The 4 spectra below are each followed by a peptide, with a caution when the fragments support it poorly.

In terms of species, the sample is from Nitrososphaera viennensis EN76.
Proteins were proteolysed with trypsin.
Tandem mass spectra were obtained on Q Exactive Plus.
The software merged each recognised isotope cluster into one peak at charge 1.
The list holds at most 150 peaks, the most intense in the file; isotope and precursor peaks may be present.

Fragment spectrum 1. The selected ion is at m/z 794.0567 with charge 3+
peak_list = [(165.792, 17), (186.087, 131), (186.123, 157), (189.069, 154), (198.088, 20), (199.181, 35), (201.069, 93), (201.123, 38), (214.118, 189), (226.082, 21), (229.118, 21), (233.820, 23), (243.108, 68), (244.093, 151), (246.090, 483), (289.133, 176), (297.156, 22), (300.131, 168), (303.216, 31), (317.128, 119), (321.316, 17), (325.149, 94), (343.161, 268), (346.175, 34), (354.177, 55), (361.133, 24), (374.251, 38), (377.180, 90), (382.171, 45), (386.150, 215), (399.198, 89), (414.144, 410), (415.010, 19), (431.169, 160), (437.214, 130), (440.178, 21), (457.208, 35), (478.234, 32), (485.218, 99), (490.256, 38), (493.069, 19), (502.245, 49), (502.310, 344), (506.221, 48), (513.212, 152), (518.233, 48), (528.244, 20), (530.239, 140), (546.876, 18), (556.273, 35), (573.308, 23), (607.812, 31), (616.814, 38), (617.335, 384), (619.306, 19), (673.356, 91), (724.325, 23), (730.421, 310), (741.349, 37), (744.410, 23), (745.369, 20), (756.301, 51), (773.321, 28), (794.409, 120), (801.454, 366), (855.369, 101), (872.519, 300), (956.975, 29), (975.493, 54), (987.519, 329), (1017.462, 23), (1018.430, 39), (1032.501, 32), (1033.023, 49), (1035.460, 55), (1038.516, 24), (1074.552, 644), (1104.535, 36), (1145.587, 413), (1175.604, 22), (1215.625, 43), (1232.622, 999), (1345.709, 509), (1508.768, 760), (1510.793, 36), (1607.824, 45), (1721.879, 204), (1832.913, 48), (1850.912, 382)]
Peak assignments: 303.22 (y2 +RK); 374.25 (y3 +A); 502.31 (y4 +Q); 617.34 (y5 +D); 730.42 (y6 +I); 801.45 (y7 +A); 987.52 (y9 +DA); 1074.55 (y10 +S); 1145.59 (y11 +A); 1232.62 (y12 +S); 616.81 (y12++); 1345.71 (y13 +L); 673.36 (y13++); 1508.77 (y14 +Y); 1607.82 (y15 +V); 1721.88 (y16 +N); 1850.91 (y17 +E); 975.49 (y18++ +V); 189.07 (b2 +MG); 246.09 (b3 +G); 317.13 (b4 +A); 431.17 (b5 +N); 530.24 (b6 +V); 773.32 (b8 +EN); 1035.46 (b10 +VY); 607.81 (y12-H2O++); 1832.91 (y17-H2O); 414.14 (b5-NH3); 513.21 (b6-NH3); 756.30 (b8-NH3); 855.37 (b9-NH3); 1018.43 (b10-NH3); 289.13 (a4); 502.25 (a6); 186.09 (AN internal); 186.12 (NV-CO internal); 201.12 (LS internal); 214.12 (NV internal); 226.08 (EN-H2O internal); 229.12 (VE internal); 243.11 (GAN internal); 244.09 (EN internal); 300.13 (GGAN internal); 325.15 (NVE-H2O internal); 343.16 (NVE internal); 361.13 (SASD internal); 377.18 (NVY internal); 506.22 (ENVY internal)
Assignment: MGGANVENVYLSASDAAIDQARK 99%
Formula: C99H162N30O36S | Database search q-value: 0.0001 | Protein's organism: Nitrososphaera viennensis | Neutral mass: 2379.148 Da

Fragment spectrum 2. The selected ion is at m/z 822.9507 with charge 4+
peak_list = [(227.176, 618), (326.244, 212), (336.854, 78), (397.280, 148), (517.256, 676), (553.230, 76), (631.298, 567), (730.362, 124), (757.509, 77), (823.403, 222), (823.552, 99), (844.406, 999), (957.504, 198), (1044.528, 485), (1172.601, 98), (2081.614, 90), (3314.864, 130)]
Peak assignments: 517.26 (y4); 631.30 (y5 +N); 730.36 (y6 +V); 844.41 (y7 +N); 957.50 (y8 +L); 1044.53 (y9 +S); 1172.60 (y10 +Q); 227.18 (b2 +LL); 326.24 (b3 +V); 397.28 (b4 +A)
Assignment: LLVAISEIKGVGYNFAQVLTQSLNVNPNMR 90%
Formula: C147H242N40O43S | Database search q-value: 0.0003 | Protein's organism: Nitrososphaera viennensis | Neutral mass: 3287.774 Da

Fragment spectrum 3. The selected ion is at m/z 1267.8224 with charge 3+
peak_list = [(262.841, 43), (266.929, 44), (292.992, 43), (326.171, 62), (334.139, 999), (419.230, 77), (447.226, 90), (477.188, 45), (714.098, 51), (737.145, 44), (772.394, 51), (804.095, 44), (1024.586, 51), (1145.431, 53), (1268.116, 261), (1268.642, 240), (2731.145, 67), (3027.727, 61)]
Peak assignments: 334.14 (b3 +AFD); 447.23 (b4 +L); 772.39 (b7 +PLD); 419.23 (a4); 326.17 (DLP internal)
Assignment: AFDLPLDGHAAESHDDDEESSMDMSGNM[+15.9949]TGNNM[+15.9949]TQ 10%; alternatively AFDLPLDGHAAESHDDDEESSMDM[+15.9949]SGNMTGNNM[+15.9949]TQ 10%; alternatively AFDLPLDGHAAESHDDDEESSM[+15.9949]DMSGNMTGNNM[+15.9949]TQ 10%; alternatively AFDLPLDGHAAESHDDDEESSMDM[+15.9949]SGNM[+15.9949]TGNNMTQ 10%
Neutral mass: 3800.445 Da

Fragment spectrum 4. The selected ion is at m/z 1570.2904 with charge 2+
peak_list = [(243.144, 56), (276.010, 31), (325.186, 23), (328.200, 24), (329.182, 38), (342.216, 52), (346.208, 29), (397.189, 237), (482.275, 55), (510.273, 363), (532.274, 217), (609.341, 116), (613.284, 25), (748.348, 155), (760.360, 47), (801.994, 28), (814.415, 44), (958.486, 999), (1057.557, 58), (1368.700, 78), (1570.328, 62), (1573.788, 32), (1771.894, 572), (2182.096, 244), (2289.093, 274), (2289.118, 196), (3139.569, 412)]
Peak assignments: 346.21 (y3 +QAK); 532.27 (y5 +GE); 748.35 (y7 +TD); 958.49 (y9 +PI); 1057.56 (y10 +V); 1771.89 (y17); 2289.09 (y22); 397.19 (b3 +[-17.0265]-QWV); 510.27 (b4 +I); 609.34 (b5 +V); 1368.70 (b12); 2182.10 (b20); 328.20 (y3-H2O); 329.18 (y3-NH3); 482.28 (a4); 3139.57 (p); 243.14 (NK internal); 342.22 (VNK internal); 613.28 (PITDGE internal)
Assignment: [-17.0265]-QWVIVNKPSGFEPPGSVNYVPITDGEQAK 90%
Formula: C144H215N35O44 | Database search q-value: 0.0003 | Protein's organism: Nitrososphaera viennensis | Neutral mass: 3138.566 Da